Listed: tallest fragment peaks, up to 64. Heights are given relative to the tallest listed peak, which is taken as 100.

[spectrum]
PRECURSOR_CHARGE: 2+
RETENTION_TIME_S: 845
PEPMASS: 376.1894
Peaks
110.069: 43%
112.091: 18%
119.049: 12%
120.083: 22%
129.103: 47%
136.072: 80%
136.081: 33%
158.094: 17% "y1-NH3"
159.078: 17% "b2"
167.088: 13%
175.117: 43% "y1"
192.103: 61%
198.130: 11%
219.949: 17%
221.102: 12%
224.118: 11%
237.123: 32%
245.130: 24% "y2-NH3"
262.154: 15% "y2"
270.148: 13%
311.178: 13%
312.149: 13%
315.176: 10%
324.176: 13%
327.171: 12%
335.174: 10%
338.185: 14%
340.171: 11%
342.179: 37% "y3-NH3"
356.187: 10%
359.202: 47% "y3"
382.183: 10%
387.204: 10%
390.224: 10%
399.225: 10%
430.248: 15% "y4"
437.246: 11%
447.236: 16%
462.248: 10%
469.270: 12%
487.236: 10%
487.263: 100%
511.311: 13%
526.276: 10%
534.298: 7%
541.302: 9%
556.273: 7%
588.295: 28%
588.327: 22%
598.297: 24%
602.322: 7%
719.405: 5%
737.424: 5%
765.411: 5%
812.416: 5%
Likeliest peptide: SAYAPSR (0.98)
Modifications: none; Explained intensity: 20%; Bonds covered: 5 of 6; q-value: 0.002; Organism: Mus musculus; Precursor neutral mass: 750.364 Da; Stretches of unproven order: S1-A2

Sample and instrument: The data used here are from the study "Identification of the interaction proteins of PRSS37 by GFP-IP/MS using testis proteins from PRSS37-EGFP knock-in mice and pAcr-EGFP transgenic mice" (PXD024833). organism=Mus musculus. The study seeks interaction partners of the testis serine protease PRSS37. GFP immunoprecipitations from testis lysates of PRSS37-EGFP knock-in heterozygous mice (three) were compared with those from pAcr-EGFP transgenic mice (three), which served as negative controls for nonspecific binding to anti-GFP beads. Testis lysates immunoprecipitated with anti-GFP mAb magnetic beads; SDS elution, TCA precipitation, reduction/alkylation, trypsin digestion; nanoLC C18 90 min gradient on TripleTOF 5600, IDA mode. Recorded for this sample: material: testis; genotype: PRSS37-EGFP knock-in heterozygous; extract: anti-GFP immunoprecipitation. The digest was prepared with trypsin. The mass spectrometer used for acquisition was TripleTOF 5600.